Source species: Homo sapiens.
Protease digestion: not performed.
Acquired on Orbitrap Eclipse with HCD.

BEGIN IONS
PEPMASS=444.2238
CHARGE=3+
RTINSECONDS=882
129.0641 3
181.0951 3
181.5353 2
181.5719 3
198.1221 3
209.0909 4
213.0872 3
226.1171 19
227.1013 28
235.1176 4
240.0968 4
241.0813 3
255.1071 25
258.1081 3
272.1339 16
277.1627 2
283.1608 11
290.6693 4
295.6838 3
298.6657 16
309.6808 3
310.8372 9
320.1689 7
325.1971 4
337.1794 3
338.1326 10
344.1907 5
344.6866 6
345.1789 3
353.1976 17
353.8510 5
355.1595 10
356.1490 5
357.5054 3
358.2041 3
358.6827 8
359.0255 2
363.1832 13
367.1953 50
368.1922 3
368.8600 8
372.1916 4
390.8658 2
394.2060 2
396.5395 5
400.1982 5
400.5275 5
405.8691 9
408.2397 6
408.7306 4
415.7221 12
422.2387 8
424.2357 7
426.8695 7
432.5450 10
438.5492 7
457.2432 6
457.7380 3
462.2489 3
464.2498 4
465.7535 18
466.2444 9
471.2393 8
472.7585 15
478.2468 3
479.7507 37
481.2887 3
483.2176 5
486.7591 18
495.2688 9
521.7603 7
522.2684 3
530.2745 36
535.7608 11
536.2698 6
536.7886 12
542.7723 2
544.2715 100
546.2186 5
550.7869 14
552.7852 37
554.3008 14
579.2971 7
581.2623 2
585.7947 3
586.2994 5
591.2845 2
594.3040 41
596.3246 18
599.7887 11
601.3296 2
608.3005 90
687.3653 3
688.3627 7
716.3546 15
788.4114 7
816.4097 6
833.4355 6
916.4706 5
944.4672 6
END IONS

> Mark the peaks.
226.1171,y2-H2O
227.1013,y2-NH3
235.1176,int HP
240.0968,int QE-H2O
255.1071,b2-NH3
258.1081,int QE
272.1339,b2
298.6657,b5^2
325.1971,int RPA
353.8510,y9^3
355.1595,y3-H2O
358.6827,b6-NH3^2
367.1953,b6^2
415.7221,b7^2
438.5492,prec-NH3^3
471.2393,b8-NH3^2
479.7507,b8^2
483.2176,y4-H2O
521.7603,y9-NH3^2
535.7608,b9-NH3^2
544.2715,b9^2
579.2971,b5-NH3
596.3246,b5
599.7887,b10-NH3^2
608.3005,b10^2
687.3653,int PARHPQ
716.3546,b6-NH3
944.4672,y8-H2O

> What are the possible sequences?
DRPARHPQEQP, 0.99